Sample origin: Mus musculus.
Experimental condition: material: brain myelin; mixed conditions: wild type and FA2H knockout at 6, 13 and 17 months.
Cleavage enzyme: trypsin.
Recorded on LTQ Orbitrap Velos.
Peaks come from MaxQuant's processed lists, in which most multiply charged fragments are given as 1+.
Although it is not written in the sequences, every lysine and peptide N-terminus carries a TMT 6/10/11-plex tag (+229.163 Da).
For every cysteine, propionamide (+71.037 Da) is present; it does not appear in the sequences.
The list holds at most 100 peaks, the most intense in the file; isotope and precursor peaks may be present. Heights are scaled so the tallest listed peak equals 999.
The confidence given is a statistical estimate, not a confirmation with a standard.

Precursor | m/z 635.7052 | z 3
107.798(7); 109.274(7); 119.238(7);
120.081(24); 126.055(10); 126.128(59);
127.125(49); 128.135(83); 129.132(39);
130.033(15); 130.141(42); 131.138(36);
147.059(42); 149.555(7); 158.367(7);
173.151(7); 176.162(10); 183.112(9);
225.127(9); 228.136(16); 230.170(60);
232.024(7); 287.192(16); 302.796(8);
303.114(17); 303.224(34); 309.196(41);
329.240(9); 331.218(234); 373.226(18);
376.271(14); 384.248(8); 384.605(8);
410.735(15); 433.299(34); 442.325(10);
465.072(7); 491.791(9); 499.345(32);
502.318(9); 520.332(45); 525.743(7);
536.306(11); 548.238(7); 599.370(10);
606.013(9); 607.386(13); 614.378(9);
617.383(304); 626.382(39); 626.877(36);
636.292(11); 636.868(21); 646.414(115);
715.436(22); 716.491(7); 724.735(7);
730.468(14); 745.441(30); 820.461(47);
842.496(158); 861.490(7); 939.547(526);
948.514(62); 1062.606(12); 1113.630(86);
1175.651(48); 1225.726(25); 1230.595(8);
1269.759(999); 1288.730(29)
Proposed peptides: {"VLGFCQLNLPSGK": 0.99}
Formula: C81[13C]8H147N19[15N]2O22S | Precursor mass error: -1.1 ppm | Explained intensity: 32% | Organism: Mus musculus | Neutral mass: 1904.094 Da | Residues the ladder does not order: L7-N8, G12-K13
Annotation:
- 433.299: y2
- 520.332: y3
- 617.383: y4
- 309.196: y4^2
- 730.468: y5
- 329.240: b1
- 442.325: b2
- 499.345: b3
- 646.414: b4
- 820.461: b5
- 948.514: b6
- 1175.651: b8
- 1288.730: b9
- 502.318: y3-H2O
- 599.370: y4-H2O
- 120.081: immonium F
- 230.170: whole tag
- 126.128: tag reporter
- 127.125: tag reporter
- 128.135: tag reporter
- 129.132: tag reporter
- 130.141: tag reporter
- 131.138: tag reporter